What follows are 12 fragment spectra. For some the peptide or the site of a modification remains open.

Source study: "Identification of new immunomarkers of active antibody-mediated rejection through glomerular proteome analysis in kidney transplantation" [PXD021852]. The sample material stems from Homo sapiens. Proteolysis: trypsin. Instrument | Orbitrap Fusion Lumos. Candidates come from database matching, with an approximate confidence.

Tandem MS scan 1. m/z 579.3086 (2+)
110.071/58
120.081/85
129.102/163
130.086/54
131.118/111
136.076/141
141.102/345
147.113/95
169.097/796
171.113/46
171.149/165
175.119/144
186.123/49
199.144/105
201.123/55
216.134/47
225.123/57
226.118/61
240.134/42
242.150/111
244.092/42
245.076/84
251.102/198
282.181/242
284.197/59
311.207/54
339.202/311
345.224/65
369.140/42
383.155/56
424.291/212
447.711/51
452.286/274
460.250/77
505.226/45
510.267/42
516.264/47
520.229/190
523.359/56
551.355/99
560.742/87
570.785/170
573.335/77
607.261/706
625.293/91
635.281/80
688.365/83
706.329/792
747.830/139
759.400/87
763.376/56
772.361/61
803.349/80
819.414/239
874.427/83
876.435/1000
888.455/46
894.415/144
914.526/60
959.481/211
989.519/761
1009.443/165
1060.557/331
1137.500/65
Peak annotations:
m/z 876.44: y8
m/z 169.10: b2
m/z 706.33: y6
m/z 989.52: y9
m/z 607.26: y5
m/z 141.10: a2
m/z 1060.56: y10
m/z 339.20: b4
m/z 452.29: b5
m/z 282.18: b3
m/z 819.41: y7
m/z 424.29: a5
m/z 520.23: y4
m/z 175.12: y1
m/z 242.15: int ALG
m/z 551.36: b6
m/z 284.20: int LGL
m/z 523.36: a6
m/z 311.21: a4
m/z 171.11: int LG
ID: PALGLVSGQC(cam)R
P(correct): 0.99
Formula: C48H84N16O15S
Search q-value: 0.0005

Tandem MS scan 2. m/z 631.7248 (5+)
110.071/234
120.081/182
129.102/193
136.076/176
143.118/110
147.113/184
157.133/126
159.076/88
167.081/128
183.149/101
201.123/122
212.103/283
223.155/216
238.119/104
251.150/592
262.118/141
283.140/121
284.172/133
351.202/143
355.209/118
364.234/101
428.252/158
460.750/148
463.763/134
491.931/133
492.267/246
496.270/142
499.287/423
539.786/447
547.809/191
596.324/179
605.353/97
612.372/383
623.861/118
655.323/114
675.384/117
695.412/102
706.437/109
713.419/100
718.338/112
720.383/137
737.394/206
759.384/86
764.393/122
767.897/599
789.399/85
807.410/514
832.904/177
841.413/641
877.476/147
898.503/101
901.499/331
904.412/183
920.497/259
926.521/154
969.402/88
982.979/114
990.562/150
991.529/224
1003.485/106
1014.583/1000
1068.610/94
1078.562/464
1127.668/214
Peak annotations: -
ID: not identified

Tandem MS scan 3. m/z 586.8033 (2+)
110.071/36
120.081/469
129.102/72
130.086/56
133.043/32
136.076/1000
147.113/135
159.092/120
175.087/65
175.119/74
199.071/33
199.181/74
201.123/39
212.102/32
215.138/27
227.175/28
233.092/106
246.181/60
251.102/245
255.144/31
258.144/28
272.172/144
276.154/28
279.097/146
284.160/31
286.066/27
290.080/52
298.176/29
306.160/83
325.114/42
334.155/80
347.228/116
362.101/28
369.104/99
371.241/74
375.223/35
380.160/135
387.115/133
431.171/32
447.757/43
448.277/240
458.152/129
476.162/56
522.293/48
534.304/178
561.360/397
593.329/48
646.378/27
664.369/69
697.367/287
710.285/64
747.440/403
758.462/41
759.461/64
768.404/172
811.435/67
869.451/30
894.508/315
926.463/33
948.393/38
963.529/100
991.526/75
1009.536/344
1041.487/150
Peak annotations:
m/z 136.08: Y immonium
m/z 120.08: F immonium
m/z 747.44: y6
m/z 561.36: y5
m/z 1009.54: y8
m/z 894.51: y7
m/z 251.10: a2
m/z 448.28: y4
m/z 279.10: b2
m/z 147.11: y1
m/z 159.09: W immonium
m/z 347.23: y3
m/z 306.16: int FW-CO
m/z 334.16: int FW
m/z 991.53: y8-H2O
m/z 129.10: y1-H2O
m/z 246.18: y2
m/z 130.09: y1-NH3
m/z 447.76: y7(2+)
m/z 201.12: int TV
m/z 215.14: int LT
ID: YS(fo)FWLTTVK
P(correct): 0.90
Formula: C58H81N11O15
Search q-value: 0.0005

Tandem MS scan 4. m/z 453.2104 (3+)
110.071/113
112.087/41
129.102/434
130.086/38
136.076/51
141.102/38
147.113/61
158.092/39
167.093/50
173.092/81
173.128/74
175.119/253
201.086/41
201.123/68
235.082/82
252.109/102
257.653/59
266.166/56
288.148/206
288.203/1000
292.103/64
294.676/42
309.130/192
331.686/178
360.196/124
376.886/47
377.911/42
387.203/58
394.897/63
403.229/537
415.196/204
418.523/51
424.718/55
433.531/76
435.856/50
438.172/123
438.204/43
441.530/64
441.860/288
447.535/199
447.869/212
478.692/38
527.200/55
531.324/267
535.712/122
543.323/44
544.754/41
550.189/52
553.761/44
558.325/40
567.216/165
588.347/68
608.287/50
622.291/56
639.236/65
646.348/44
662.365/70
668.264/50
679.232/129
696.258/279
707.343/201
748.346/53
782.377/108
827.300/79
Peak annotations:
m/z 288.20: y2
m/z 403.23: y3
m/z 696.26: b5
m/z 531.32: y4
m/z 175.12: y1
m/z 447.87: p-NH3(3+) 13C
m/z 415.20: y9(3+)
m/z 447.54: p-NH3(3+)
m/z 309.13: b2
m/z 331.69: y5(2+)
m/z 567.22: b4
m/z 679.23: b5-NH3
m/z 438.17: b3
m/z 535.71: b8(2+)
m/z 110.07: H immonium
m/z 827.30: b6
m/z 662.37: y5
m/z 292.10: b2-NH3
m/z 257.65: y4-NH3(2+)
m/z 387.20: y6-H2O(2+)
m/z 622.29: y9(2+)
m/z 266.17: y4(2+)
m/z 527.20: b8-NH3(2+)
m/z 550.19: b4-NH3
m/z 668.26: a5
m/z 112.09: R-NH3 immonium
m/z 158.09: y1-NH3
ID: NH(cam)EEEMKDLR
P(correct): 0.45
Alternative assignments: NHE(cam)EEMKDLR (0.20); (cam)-NHEEEMKDLR (0.05); something unlisted (0.30)
The doubt is over which residue is modified.

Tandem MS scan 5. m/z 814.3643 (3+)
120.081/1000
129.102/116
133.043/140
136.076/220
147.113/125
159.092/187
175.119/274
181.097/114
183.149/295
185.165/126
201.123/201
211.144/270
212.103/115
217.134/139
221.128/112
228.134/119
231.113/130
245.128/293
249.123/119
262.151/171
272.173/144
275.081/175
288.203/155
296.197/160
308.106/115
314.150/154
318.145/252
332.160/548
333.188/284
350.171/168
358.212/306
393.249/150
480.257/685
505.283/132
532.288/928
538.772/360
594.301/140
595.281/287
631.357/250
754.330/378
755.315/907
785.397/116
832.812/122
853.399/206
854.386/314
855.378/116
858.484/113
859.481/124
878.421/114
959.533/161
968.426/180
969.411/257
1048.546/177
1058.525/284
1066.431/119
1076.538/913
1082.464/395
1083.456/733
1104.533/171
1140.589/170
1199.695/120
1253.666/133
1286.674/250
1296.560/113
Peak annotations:
m/z 120.08: F immonium
m/z 755.32: y6
m/z 1083.46: y9
m/z 480.26: y4
m/z 332.16: b3-H2O
m/z 854.39: y7
m/z 358.21: int PFL
m/z 595.28: y5
m/z 333.19: y3
m/z 175.12: y1
m/z 969.41: y8
m/z 262.15: y2
m/z 350.17: b3
m/z 133.04: C(cam) immonium
m/z 505.28: int PFLF
m/z 231.11: b2-H2O
m/z 249.12: b2
m/z 1066.43: y9-NH3
m/z 1296.56: y11
m/z 221.13: a2
ID: FTTMPFLFC(cam)NVNDVC(cam)N(deam)FASR
P(correct): 0.55
Alternative assignments: FTTMPFLFC(cam)NVN(deam)DVC(cam)NFASR (0.35)
The doubt is over which residue is modified.

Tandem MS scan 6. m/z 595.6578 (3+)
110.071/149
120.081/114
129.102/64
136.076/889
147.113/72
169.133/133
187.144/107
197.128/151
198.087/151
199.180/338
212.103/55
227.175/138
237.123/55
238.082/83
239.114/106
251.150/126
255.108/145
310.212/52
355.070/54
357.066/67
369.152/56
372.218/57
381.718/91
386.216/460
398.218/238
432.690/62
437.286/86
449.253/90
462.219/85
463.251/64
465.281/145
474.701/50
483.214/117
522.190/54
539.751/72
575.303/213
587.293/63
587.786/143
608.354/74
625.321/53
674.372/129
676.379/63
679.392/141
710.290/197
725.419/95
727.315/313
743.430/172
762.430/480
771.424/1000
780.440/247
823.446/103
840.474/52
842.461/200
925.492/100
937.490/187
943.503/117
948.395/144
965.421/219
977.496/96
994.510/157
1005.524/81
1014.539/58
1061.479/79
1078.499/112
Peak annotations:
m/z 771.42: y7
m/z 136.08: Y immonium
m/z 762.43: b7-H2O
m/z 386.22: y7(2+)
m/z 780.44: b7
m/z 398.22: b3
m/z 575.30: y5
m/z 842.46: y8
m/z 197.13: int PV
m/z 110.07: H immonium
m/z 679.39: b6
m/z 169.13: int PV-CO
m/z 674.37: y6
m/z 251.15: b2
m/z 943.50: b8
m/z 120.08: F immonium
m/z 925.49: b8-H2O
m/z 381.72: b7-H2O(2+)
m/z 462.22: y4
m/z 1005.52: y9
m/z 608.35: b5
m/z 147.11: y1
m/z 129.10: y1-H2O
m/z 463.25: b8-H2O(2+)
m/z 1014.54: b9
m/z 625.32: int PVIS(fo)AE
m/z 310.21: int PVI
ID: IHFPLATYAPVIS(fo)AEK
P(correct): 0.85
Alternative assignments: something unlisted (0.15)
Formula: C85H129N19O23
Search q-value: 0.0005

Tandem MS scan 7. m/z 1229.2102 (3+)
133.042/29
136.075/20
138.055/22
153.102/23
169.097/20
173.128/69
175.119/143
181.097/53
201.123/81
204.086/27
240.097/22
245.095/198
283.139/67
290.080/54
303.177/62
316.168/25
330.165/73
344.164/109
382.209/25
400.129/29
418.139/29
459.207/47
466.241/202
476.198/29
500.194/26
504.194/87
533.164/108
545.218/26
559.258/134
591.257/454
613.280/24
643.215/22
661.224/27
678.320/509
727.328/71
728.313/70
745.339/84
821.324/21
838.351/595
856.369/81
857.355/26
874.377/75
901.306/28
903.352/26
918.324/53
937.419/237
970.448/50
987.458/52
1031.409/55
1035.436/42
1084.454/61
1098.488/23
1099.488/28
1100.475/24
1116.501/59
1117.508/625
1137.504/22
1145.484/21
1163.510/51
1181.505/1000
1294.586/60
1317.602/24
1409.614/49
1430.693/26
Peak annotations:
m/z 1181.51: y9
m/z 1117.51: y9-CH4SO
m/z 838.35: y6
m/z 678.32: y5
m/z 591.26: y9(2+)
m/z 937.42: y7
m/z 466.24: y3
m/z 245.10: int PM(ox)
m/z 175.12: y1
m/z 559.26: y9-CH4SO(2+)
m/z 344.16: int PM(ox)V
m/z 533.16: int C(cam)EQD
m/z 504.19: int PM(ox)VC(cam)
m/z 745.34: b7
m/z 201.12: b2
m/z 856.37: b8-H2O
m/z 874.38: b8
m/z 330.17: b3
m/z 727.33: b7-H2O
m/z 728.31: b7-NH3
m/z 173.13: a2
m/z 303.18: y2
m/z 1084.45: y8
m/z 1294.59: y10
m/z 1116.50: b10
m/z 290.08: int Q(deam)C(cam)
m/z 987.46: b9
m/z 1409.61: y11
m/z 459.21: b4
m/z 418.14: int C(cam)EQ
m/z 400.13: int C(cam)EQ-H2O
m/z 133.04: C(cam) immonium
m/z 1099.49: b10-H2O 13C
m/z 857.36: b8-NH3
m/z 1098.49: b10-H2O
m/z 821.32: y6-NH3
m/z 136.08: Y immonium
ID: SLEETNAELESRIQEQ(deam)C(cam)EQDIPM(ox)VC(cam)PDYQR isolated at M+1
P(correct): 0.30
Alternative assignments: SLEETNAELESRIQ(deam)EQC(cam)EQDIPM(ox)VC(cam)PDYQR isolated at M+1 (0.25); SLEETNAELESRIQEQC(cam)EQ(deam)DIPM(ox)VC(cam)PDYQR isolated at M+1 (0.25); something unlisted (0.20)

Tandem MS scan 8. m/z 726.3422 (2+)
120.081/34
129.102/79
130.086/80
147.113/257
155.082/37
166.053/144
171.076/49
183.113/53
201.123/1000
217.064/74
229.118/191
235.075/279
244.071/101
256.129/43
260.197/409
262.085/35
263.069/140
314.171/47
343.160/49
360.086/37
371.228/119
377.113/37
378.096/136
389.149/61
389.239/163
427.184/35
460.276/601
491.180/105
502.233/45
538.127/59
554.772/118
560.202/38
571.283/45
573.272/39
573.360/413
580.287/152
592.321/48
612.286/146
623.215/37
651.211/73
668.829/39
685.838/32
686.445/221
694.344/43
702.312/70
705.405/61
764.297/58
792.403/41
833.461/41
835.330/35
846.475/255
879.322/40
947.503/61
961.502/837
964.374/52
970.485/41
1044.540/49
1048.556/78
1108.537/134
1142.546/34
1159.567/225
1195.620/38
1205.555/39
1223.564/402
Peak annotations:
m/z 201.12: a2
m/z 961.50: y8
m/z 460.28: y4
m/z 573.36: y5
m/z 260.20: y2
m/z 1223.56: y10
m/z 235.08: int N(deam)M(ox)-CO
m/z 147.11: y1
m/z 846.48: y7
m/z 1159.57: y10-CH4SO
m/z 686.45: y6
m/z 229.12: b2
m/z 389.24: y3
m/z 580.29: y10-CH4SO(2+)
m/z 612.29: y10(2+)
m/z 263.07: int N(deam)M(ox)
m/z 378.10: int N(deam)M(ox)D
m/z 1108.54: y9
m/z 371.23: y3-H2O
m/z 554.77: y9(2+)
m/z 491.18: b4
m/z 130.09: y1-NH3
m/z 129.10: y1-H2O
m/z 389.15: int DC(cam)I
m/z 538.13: int N(deam)M(ox)DC(cam)
m/z 1044.54: y9-CH4SO
m/z 314.17: int IAE
m/z 502.23: int DC(cam)II
m/z 694.34: p-CH4SO(2+)
m/z 879.32: b7
m/z 668.83: y11(2+)
m/z 1205.56: y10-H2O
m/z 427.18: b4-CH4SO
ID: DLN(deam)M(ox)DC(cam)IIAEIK
P(correct): 0.99
Formula: C60H102N14O23S2
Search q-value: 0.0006

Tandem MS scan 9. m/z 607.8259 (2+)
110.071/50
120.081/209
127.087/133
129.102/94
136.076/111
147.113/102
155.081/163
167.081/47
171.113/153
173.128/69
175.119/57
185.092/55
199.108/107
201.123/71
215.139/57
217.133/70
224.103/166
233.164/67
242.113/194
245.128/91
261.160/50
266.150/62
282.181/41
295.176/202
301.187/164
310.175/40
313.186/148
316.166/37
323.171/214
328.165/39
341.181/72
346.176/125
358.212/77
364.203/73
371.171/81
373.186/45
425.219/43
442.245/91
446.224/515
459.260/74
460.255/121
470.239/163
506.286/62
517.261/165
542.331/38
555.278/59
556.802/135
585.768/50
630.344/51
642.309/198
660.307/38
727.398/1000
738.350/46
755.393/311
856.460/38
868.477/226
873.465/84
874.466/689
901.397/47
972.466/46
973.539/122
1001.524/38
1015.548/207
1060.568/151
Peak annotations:
m/z 727.40: y7
m/z 874.47: y8
m/z 446.22: y4
m/z 323.17: b4-H2O
m/z 120.08: F immonium
m/z 242.11: b3
m/z 224.10: b3-H2O
m/z 517.26: y5
m/z 155.08: b2
m/z 470.24: b5-H2O
m/z 1060.57: y10
m/z 313.19: a4
m/z 127.09: a2
m/z 973.54: y9
m/z 147.11: y1
m/z 129.10: y1-H2O
m/z 245.13: int FP
m/z 358.21: int FPL
m/z 364.20: y7(2+)
m/z 341.18: b4
m/z 217.13: int FP-CO
m/z 185.09: int PS
m/z 630.34: y6
m/z 167.08: int PS-H2O
m/z 282.18: int PLA
m/z 856.46: y8-H2O
ID: GPSVFPLAPS(fo)SK
P(correct): 0.45
Alternative assignments: GPSVFPLAPSS(fo)K (0.45)
The doubt is over which residue is modified.

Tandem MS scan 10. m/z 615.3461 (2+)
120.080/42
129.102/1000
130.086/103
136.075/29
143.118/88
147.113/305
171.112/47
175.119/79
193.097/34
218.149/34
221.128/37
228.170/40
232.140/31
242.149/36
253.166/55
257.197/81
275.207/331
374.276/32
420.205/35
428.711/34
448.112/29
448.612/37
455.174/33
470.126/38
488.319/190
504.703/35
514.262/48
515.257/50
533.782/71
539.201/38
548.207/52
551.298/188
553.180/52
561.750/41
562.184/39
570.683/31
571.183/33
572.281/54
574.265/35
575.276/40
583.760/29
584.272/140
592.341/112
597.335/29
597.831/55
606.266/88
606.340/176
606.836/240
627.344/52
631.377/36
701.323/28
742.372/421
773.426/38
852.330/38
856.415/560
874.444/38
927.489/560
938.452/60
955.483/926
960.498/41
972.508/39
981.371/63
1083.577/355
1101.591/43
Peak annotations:
m/z 129.10: y1-H2O
m/z 955.48: b8
m/z 856.42: b7
m/z 927.49: a8
m/z 742.37: b6
m/z 1083.58: b9
m/z 275.21: y2
m/z 147.11: y1
m/z 606.84: p-NH3(2+)
m/z 488.32: y4
m/z 606.34: p-H2O(2+)
m/z 130.09: y1-NH3
m/z 257.20: y2-H2O
m/z 533.78: b9-NH3(2+)
m/z 938.45: b8-NH3
m/z 253.17: b2-NH3
m/z 627.34: b5
m/z 514.26: b4
m/z 960.50: y8
m/z 228.17: int VK
m/z 428.71: b7(2+)
m/z 374.28: y3
ID: LRS(fo)EIDNVKK
P(correct): 0.90
Formula: C52H92N16O18
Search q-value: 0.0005

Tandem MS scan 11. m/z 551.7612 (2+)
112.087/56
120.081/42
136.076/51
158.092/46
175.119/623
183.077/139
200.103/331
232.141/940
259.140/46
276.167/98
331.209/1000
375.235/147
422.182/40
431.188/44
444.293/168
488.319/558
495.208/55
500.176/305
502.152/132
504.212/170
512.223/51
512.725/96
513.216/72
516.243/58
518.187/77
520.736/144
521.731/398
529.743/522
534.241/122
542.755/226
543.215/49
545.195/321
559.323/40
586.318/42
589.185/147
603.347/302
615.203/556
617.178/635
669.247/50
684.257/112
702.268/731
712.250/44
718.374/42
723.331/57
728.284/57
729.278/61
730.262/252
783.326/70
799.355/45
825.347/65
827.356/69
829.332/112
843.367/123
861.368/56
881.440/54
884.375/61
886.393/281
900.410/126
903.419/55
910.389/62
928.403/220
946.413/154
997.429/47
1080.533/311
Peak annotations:
m/z 175.12: y1
m/z 488.32: y4
m/z 615.20: b5
m/z 200.10: b2
m/z 500.18: b4
m/z 603.35: y5
m/z 886.39: y7-NH3
m/z 542.76: p-H2O(2+)
m/z 928.40: b8
m/z 375.24: y3
m/z 183.08: b2-NH3
m/z 900.41: a8
m/z 276.17: y2
m/z 827.36: b7
m/z 910.39: b8-H2O
m/z 516.24: y8(2+)
m/z 723.33: y6-NH3
m/z 728.28: b6
m/z 112.09: R-NH3 immonium
m/z 903.42: y7
m/z 136.08: Y immonium
m/z 259.14: y2-NH3
m/z 158.09: y1-NH3
m/z 799.36: a7
m/z 586.32: y5-NH3
ID: AQYDDIVTR with a sodium ion in place of a proton (+21.982 Da) (unlocalised)
P(correct): 0.90

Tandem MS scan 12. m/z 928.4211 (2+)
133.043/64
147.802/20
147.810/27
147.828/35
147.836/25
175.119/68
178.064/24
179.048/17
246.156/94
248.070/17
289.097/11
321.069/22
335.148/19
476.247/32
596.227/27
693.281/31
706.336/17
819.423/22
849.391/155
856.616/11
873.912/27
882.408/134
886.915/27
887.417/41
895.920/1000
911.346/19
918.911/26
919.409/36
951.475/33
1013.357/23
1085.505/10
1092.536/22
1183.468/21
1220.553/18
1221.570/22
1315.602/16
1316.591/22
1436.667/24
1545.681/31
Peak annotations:
m/z 895.92: p-CH4SO(2+)
m/z 246.16: y2
m/z 175.12: y1
m/z 133.04: C(cam) immonium
m/z 919.41: p-NH3(2+)
m/z 476.25: y4
m/z 1545.68: b13-CH4SO
m/z 918.91: p-H2O(2+)
m/z 1436.67: y12
m/z 819.42: y7
m/z 1221.57: y10
m/z 1092.54: y9
m/z 706.34: y6
m/z 1315.60: b11-CH4SO
m/z 1085.51: b9-CH4SO
ID: M(ox)RDSQEC(cam)ILTETEAR isolated at M+1
P(correct): 0.99
Formula: C72H123N23O30S2
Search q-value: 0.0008